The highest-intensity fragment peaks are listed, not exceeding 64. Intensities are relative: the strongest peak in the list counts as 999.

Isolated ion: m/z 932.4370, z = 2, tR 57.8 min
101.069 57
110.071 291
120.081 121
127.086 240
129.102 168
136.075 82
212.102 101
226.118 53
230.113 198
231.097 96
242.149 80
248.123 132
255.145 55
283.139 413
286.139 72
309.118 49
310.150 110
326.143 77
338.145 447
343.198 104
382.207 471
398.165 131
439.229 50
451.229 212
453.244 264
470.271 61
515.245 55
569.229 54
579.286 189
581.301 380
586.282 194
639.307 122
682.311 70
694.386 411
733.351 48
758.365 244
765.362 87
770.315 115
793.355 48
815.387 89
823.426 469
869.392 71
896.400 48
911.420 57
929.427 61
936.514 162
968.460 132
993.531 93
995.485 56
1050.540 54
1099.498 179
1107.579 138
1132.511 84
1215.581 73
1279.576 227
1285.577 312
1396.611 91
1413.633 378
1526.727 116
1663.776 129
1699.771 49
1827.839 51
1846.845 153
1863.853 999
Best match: (+42.01)-SAHLQWMVVRNC(+57.02)SSF (high, 99%)
Monoisotopic mass: 1862.8556 Da | Error: +2.1 ppm | Backbone bonds with an ion: 8 of 14 | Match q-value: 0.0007 | Neutral mass: 1862.859 Da | Residues the ladder does not order: S1-A2, R10-F15
Interpreted peaks: imm Q 101.069, imm H 110.071, imm F 120.081, a3 310.150, b3 338.145, b4 451.229, b5 579.286, b6 765.362, y6 770.315, y7 869.392, b7 896.400, y8 968.460, y9 1099.498, y10 1285.577, y11-NH3 1396.611, y11 1413.633, y12 1526.727, y13 1663.776, p 1863.853

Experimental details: Species sampled: Mus musculus. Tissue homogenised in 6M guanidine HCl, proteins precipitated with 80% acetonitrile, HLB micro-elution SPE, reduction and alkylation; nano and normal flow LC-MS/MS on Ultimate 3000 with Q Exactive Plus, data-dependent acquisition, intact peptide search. Recorded for this sample: extract: 80% acetonitrile supernatant, HLB solid phase extraction, reduced and alkylated peptides. Protease: none.